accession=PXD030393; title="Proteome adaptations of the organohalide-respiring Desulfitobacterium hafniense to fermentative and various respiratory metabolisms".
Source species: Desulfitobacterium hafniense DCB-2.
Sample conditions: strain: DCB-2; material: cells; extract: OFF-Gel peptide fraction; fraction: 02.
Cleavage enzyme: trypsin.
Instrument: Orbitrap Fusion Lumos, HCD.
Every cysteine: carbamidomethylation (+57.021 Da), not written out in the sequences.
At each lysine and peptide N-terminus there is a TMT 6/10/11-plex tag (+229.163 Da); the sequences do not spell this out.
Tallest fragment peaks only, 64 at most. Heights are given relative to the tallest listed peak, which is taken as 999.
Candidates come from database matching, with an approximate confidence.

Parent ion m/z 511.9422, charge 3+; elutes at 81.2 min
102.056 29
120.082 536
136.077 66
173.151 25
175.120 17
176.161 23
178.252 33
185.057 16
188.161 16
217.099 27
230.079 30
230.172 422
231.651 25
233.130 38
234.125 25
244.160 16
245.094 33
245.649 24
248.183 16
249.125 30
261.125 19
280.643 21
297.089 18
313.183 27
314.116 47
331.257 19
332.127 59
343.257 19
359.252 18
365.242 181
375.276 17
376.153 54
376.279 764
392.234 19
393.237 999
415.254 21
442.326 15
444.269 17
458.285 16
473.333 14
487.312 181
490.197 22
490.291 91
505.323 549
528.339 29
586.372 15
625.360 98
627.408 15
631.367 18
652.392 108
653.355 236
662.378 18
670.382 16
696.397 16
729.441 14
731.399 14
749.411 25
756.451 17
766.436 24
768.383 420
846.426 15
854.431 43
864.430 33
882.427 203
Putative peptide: YPYDNFEK (0.99)
Modified residues: only the fixed ones
Error: +8.5 ppm
Backbone bonds with an ion: 7 of 7
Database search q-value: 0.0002
Protein: Band 7 protein (Dhaf_0786, B8FWW4)
Position in protein: 153-160
Protein's organism: Desulfitobacterium hafniense
Measured neutral mass: 1532.805 Da
Residues the ladder does not order: none
Fragment assignments:
102.056 → imm. E
120.082 → imm. F
136.077 → imm. Y
230.079 → internal-DN
230.172 → tag ion
233.130 → internal-PY-CO
244.160 → y2-H2O++
261.125 → internal-PY
359.252 → y1-NH3
365.242 → a1
376.153 → internal-PYD
376.279 → y1
393.237 → b1
487.312 → y2-H2O
490.197 → internal-PYDN
490.291 → b2
505.323 → y2
625.360 → a3
652.392 → y3
653.355 → b3
749.411 → y4-NH3
766.436 → y4
768.383 → b4
854.431 → a5
864.430 → y5-NH3
882.427 → b5